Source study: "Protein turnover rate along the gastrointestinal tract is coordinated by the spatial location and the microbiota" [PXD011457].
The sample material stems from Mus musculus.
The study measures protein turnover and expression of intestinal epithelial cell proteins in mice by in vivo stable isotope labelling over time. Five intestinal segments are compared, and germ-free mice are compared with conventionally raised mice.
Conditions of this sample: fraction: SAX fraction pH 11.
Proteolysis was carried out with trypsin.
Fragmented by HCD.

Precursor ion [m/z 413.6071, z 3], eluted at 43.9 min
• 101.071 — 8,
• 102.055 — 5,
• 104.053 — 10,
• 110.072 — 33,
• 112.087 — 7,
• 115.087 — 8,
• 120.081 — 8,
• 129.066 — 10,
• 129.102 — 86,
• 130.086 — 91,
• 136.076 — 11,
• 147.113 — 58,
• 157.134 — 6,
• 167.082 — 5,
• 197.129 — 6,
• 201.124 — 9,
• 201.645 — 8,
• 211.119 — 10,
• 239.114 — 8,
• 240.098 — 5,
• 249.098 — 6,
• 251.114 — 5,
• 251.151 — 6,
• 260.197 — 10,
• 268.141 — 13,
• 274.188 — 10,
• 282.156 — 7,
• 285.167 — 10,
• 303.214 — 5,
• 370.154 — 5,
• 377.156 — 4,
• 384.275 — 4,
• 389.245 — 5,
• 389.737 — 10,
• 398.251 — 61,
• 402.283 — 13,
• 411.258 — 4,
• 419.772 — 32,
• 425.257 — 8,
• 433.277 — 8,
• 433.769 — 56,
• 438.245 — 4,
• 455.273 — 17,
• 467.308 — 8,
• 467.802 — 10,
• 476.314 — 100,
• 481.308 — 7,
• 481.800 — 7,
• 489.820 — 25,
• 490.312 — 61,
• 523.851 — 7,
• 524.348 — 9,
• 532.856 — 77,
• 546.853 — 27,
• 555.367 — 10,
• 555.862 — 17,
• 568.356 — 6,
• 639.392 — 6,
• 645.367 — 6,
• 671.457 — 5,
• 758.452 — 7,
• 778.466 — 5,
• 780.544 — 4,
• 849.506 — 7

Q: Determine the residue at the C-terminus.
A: Lysine [K].

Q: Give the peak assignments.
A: 147.113 (y1), 260.197 (y2), 671.457 (y6), 285.167 (b2), 455.273 (b4), 568.356 (b5), 639.392 (b6), 398.251 (b7^2+), 433.769 (b8^2+), 490.312 (b9^2+), 546.853 (b10^2+), 129.102 (y1-H2O), 130.086 (y1-NH3), 268.141 (b2-NH3), 438.245 (b4-NH3), 778.466 (b7-NH3), 389.245 (b7-H2O^2+), 389.737 (b7-NH3^2+), 849.506 (b8-NH3), 425.257 (b8-NH3^2+), 481.308 (b9-H2O^2+), 481.800 (b9-NH3^2+), 101.071 (a1), 112.087 (imm R-NH3)

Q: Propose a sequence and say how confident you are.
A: {"QRVAIARAILK": "near certain, 99%"}

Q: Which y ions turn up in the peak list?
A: y1, y2 and y6.

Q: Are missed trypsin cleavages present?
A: missed=2; after R2 and R7.

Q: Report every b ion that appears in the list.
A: b2, b4, b5, b6, b7, b8, b9 and b10.